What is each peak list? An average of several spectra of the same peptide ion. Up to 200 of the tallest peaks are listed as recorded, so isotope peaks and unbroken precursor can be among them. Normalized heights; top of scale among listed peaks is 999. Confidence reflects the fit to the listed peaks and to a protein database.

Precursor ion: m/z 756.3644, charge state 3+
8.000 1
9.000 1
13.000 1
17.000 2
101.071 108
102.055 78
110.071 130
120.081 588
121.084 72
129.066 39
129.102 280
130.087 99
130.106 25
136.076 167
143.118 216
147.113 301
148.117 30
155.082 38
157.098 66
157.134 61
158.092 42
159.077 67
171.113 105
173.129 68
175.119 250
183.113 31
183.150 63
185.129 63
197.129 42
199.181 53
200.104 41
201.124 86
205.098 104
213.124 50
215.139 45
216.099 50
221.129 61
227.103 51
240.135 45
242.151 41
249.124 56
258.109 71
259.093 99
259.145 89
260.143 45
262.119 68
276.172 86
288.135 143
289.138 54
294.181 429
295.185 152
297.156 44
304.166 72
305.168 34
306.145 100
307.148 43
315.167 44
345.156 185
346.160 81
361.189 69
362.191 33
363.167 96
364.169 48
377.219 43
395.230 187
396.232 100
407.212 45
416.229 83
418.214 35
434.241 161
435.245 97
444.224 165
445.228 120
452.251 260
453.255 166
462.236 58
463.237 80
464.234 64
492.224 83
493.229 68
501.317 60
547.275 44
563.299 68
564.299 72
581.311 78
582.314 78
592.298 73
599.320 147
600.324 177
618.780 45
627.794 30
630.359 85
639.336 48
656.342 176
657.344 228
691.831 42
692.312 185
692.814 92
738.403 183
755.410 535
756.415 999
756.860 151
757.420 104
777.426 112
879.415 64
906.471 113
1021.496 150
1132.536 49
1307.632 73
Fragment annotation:
175.119 y_1+ +R
501.317 y_4+ +NLV
630.359 y_5+ +E
777.426 y_6+ +F
906.471 y_7+ +E
1021.496 y_8+ +D
1307.632 y_11+ +ASQ
171.113 b_2+ +AV
315.167 b_4+ +GS
158.092 y_1-NH3+
1132.536 y_9-NH3+
297.156 b_4-H2O+
143.118 a_2+
101.071 Q immonium
102.055 E immonium
120.081 F immonium
121.084 F immonium M+1
Interpretation: AVGSETSSLQASQDEFENLVR [confident, 99%]
Elemental formula: C94H151N27O38; Calculated monoisotopic mass: 2266.0713 Da; Cleavages seen: 9 of 20; Source protein: Murein DD-endopeptidase MepS/Murein LD-carboxypeptidase (mepS, P0AFV4); Organism: Escherichia coli; Residues whose order the peaks leave open: A1-V2, G3-S4, E5-Q10, A11-Q13, N18-V20

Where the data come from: Sample from Escherichia coli. Fragmentation by HCD.